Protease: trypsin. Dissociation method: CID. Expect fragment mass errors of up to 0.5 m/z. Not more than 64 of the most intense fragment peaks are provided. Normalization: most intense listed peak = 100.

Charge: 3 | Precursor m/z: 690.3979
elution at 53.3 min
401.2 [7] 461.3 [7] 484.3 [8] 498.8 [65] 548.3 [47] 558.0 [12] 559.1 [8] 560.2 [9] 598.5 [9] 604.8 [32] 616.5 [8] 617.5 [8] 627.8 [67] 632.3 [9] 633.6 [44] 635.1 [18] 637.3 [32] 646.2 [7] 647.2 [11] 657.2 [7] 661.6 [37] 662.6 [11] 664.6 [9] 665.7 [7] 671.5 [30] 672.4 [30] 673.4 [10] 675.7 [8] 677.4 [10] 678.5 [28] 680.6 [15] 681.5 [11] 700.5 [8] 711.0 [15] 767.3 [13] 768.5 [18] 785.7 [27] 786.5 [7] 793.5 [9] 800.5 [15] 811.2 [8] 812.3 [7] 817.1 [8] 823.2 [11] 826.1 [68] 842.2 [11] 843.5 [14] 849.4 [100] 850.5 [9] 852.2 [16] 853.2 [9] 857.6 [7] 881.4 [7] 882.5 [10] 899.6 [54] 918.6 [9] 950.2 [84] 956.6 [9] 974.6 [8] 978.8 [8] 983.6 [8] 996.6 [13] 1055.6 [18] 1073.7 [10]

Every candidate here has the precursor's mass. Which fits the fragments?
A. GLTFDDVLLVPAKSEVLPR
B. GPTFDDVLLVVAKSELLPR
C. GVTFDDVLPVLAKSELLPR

A.

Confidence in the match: 0.99
Explained peaks:
401.2 b4-H2O
484.3 y4
498.8 y9++
548.3 y10++
604.8 y11++
661.6 y12++
700.5 y6
711.0 y13++
768.5 y14++
793.5 b15++
826.1 y15++
881.4 y8-H2O
882.5 y8-NH3
950.2 y17++
956.6 b9-H2O
974.6 b9
996.6 y9
1073.7 b10